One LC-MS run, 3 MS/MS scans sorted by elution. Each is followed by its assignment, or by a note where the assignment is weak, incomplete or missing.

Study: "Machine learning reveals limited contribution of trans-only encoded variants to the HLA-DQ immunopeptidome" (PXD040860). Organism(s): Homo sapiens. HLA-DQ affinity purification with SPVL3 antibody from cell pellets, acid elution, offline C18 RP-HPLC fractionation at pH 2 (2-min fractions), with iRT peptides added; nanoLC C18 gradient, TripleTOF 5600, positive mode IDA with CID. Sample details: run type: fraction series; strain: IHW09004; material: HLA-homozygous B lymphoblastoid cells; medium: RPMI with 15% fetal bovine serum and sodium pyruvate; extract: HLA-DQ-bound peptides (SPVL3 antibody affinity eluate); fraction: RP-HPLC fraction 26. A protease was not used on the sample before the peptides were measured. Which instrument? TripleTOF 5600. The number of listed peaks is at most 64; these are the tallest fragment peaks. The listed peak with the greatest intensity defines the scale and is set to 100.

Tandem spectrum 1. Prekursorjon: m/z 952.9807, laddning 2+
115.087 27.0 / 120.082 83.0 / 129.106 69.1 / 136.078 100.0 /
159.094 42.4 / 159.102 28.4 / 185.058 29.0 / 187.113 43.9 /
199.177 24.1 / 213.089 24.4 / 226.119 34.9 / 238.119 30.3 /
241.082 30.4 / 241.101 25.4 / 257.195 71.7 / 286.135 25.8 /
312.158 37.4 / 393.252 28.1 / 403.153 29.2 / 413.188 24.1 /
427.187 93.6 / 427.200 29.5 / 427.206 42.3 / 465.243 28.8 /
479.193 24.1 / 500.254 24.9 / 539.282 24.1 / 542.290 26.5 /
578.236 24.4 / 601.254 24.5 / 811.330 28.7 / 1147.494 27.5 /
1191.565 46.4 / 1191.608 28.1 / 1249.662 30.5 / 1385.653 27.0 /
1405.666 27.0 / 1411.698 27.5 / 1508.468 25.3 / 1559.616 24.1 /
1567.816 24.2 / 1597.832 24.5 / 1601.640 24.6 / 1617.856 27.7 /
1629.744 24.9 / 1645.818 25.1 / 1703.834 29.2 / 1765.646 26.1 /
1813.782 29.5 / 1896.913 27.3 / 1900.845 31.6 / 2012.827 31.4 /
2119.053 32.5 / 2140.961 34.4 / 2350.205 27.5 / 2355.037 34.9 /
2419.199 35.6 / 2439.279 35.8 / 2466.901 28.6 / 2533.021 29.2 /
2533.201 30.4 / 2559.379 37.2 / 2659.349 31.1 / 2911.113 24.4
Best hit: no peptide assigned

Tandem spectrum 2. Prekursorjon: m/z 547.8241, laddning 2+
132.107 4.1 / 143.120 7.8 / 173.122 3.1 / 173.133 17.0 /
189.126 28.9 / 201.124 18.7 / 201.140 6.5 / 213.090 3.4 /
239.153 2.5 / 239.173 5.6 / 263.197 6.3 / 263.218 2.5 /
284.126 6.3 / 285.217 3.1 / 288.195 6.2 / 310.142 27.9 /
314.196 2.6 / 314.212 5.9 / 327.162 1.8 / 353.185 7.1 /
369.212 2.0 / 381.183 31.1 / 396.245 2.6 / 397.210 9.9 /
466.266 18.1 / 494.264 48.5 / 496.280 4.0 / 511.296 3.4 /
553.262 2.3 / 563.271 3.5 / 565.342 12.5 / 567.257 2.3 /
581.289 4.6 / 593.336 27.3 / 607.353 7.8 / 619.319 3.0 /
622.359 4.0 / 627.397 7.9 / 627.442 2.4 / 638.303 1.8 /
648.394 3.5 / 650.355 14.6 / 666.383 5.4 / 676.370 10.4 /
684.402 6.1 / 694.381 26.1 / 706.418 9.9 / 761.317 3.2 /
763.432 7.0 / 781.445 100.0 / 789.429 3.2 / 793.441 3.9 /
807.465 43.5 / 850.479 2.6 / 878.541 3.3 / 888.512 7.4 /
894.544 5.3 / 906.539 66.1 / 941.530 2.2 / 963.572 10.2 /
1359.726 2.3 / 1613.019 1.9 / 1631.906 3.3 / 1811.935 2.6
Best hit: no confident match

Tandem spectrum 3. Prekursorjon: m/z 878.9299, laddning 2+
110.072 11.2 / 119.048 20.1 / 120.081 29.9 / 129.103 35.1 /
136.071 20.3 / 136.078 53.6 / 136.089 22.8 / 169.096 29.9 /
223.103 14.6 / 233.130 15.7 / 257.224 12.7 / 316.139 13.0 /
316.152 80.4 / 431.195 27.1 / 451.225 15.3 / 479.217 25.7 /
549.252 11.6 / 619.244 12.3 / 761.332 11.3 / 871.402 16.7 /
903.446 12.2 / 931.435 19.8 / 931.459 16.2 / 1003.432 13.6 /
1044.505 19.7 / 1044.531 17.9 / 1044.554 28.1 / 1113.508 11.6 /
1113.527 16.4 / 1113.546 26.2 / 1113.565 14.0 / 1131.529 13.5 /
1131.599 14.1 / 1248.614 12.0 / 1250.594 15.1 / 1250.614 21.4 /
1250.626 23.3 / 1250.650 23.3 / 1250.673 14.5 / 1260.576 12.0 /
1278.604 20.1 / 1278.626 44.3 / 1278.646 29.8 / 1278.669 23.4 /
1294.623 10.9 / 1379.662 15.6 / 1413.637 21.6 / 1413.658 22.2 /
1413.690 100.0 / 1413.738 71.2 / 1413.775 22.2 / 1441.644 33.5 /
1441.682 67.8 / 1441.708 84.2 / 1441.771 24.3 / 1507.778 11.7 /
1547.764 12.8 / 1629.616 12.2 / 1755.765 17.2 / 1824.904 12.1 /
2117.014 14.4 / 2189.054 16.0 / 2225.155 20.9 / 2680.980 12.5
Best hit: TVDFYDLTQGTNLNR (prob. 75%)
Assigned peaks:
ion	m/z
immonium F	120.081
immonium Y	136.078
b3	316.152
y8	903.446
y10-H2O	1113.565
y10	1131.599
y11	1294.623
y12	1441.708